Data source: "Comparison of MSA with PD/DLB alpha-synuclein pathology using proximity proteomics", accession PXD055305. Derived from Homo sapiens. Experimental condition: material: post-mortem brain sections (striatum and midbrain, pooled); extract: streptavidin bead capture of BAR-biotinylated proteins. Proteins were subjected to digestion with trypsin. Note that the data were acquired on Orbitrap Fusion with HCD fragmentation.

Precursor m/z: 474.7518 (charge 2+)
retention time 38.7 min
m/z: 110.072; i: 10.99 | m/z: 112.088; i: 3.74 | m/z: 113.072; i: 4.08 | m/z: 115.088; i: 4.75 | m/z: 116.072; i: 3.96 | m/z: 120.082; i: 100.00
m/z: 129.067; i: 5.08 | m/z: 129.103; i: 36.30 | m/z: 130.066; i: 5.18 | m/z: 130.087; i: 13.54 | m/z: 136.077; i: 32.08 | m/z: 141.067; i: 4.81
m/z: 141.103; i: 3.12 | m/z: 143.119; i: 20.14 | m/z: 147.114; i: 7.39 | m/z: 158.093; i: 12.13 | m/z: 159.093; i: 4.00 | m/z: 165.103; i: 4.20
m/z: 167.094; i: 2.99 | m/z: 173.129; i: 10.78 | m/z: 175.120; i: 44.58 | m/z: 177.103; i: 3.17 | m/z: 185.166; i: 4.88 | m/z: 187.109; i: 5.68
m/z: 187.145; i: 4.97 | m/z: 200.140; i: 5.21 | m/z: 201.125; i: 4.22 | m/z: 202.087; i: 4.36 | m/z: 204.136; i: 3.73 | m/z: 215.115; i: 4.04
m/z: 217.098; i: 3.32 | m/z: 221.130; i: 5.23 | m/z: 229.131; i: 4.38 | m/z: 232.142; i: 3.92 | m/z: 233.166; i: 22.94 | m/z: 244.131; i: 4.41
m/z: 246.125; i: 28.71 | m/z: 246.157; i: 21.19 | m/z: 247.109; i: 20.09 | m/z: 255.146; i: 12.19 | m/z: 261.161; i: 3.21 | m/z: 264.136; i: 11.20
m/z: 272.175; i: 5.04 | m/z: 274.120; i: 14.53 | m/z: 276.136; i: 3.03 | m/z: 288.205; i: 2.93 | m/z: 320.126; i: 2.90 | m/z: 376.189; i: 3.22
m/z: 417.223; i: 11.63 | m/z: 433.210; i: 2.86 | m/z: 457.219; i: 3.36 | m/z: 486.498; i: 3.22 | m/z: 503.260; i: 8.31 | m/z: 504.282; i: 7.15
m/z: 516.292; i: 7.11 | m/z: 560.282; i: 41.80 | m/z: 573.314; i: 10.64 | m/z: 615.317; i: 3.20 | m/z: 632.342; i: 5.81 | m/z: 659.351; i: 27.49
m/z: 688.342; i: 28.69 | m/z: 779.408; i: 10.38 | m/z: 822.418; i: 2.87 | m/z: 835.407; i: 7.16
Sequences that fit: {"LFD(+57.02)VGGQR": "60%"}
Neutral mass: 947.489 Da
Explained peaks:
120.082  imm. F
175.120  y1
688.342  y6
233.166  a2
158.093  y1-NH3
417.223  y4
835.407  y7
516.292  y5
112.088  imm. R-NH3
261.161  b2
433.210  b3